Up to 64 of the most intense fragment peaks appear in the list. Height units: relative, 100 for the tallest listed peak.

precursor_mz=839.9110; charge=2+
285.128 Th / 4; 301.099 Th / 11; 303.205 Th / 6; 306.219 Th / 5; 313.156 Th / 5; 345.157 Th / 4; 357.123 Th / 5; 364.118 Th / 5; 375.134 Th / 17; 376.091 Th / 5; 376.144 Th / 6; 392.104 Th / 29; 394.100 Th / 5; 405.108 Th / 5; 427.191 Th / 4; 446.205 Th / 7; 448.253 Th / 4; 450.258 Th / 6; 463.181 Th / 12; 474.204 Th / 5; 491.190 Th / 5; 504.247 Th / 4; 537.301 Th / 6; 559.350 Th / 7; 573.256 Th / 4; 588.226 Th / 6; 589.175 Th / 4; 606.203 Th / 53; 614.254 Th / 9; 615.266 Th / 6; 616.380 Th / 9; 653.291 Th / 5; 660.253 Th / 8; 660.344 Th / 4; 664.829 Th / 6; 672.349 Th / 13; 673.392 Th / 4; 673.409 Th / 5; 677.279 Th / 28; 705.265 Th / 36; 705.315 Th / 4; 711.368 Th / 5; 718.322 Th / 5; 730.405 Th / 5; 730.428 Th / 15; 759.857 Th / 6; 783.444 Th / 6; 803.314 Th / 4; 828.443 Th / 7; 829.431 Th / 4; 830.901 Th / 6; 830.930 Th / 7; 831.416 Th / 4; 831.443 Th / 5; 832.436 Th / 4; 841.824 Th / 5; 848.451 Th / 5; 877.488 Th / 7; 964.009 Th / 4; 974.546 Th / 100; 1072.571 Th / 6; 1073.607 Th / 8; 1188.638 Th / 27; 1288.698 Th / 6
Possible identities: {"C(cam)AC(cam)VDVPFGGGK(cam)AGVK": "moderate"}
Identified fragments: 303.205 y3+ | 364.118 a3+ | 375.134 internal C(cam)VD | 392.104 b3+ | 474.204 internal C(cam)VDV | 537.301 y11++ | 559.350 y5+ | 606.203 b5+ | 616.380 y6+ | 653.291 b12++ | 673.392 y7+ | 705.265 b6+ | 730.428 y8+ | 830.901 p-H2O++ | 877.488 y9+ | 974.546 y10+ | 1073.607 y11+ | 1188.638 y12+

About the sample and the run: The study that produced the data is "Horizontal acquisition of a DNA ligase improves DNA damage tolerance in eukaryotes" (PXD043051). The biological source of the sample is Adineta vaga. Conditions of this sample: material: whole animal soluble protein extract. The digestion used trypsin. Spectra were acquired on timsTOF Pro.